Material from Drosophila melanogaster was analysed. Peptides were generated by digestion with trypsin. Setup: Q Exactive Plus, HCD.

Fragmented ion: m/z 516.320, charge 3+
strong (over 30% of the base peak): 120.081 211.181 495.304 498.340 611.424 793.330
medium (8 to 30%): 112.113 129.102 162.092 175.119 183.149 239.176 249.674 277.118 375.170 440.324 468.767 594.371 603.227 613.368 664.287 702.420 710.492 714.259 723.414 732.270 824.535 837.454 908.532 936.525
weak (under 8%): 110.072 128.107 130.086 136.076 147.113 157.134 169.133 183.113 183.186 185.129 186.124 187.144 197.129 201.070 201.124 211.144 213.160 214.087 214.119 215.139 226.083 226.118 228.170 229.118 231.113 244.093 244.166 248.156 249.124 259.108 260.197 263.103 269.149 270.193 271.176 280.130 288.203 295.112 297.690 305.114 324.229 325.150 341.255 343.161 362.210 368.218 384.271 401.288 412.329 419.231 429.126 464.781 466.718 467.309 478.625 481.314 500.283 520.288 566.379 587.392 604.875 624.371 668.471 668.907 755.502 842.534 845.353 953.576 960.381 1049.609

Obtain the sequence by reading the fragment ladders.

With a charge of 3+, the precursor at m/z 516.320 amounts to 1545.938 Da as a neutral molecule.

y fragments, read from the C-terminus, starting with one water and one proton (19.018):
y1 175.119: +156.101 = R
y2 288.203: +113.084 = L/I
y3 401.288: +113.085 = L/I
y4 498.340: +97.052 = P
y5 611.424: +113.084 = L/I
y6 710.492: +99.068 = V
y7 824.535: +114.043 = N
y8 953.576: +129.041 = E
Beyond the last y ion, up to the whole peptide (MH+): 593.37 = an open gap

b ladder as read from the N-terminus, with a proton (1.007) as the base:
b2 270.193: +269.186 = a gap consistent with L/I + R
b4 495.304: +225.111 = a gap consistent with P + Q
b5 594.371: +99.067 = V
b6 723.414: +129.043 = E
b7 837.454: +114.040 = N
b8 936.525: +99.071 = V
b9 1049.609: +113.084 = L/I

Putting the steps together: [gap 269.186][gap 225.111]VENVLPLLR. This is not a full sequence. L = Leu or Ile.

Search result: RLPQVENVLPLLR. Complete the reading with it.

269.186 Da is RL, whose residues add up to 269.185.
225.111 Da is PQ, whose residues add up to 225.111.
Calculated mass 1545.935 Da; observed 1545.938 Da.

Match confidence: high
Fragment ions: [(498.340, "y4"), (611.424, "y5"), (495.304, "b4"), (837.454, "b7"), (824.535, "y7"), (936.525, "b8"), (594.371, "b5"), (175.119, "y1"), (249.674, "y4^2"), (468.767, "b8^2"), (723.414, "b6"), (908.532, "a8"), (710.492, "y6"), (183.149, "int LP-28"), (201.124, "int VE-28"), (270.193, "b2"), (419.231, "b7^2"), (362.210, "b6^2"), (566.379, "a5"), (211.144, "int LP"), (226.118, "int PQ"), (953.576, "y8"), (226.083, "int EN-18"), (229.118, "int VE"), (481.314, "y4-17"), (288.203, "y2"), (213.160, "int VL"), (248.156, "b4^2"), (401.288, "y3"), (343.161, "int VEN"), (271.176, "y2-17"), (297.690, "b5^2"), (186.124, "int NV-28"), (244.093, "int EN"), (324.229, "int LPL"), (467.309, "a4"), (1049.609, "b9"), (214.119, "int NV"), (325.150, "int VEN-18")]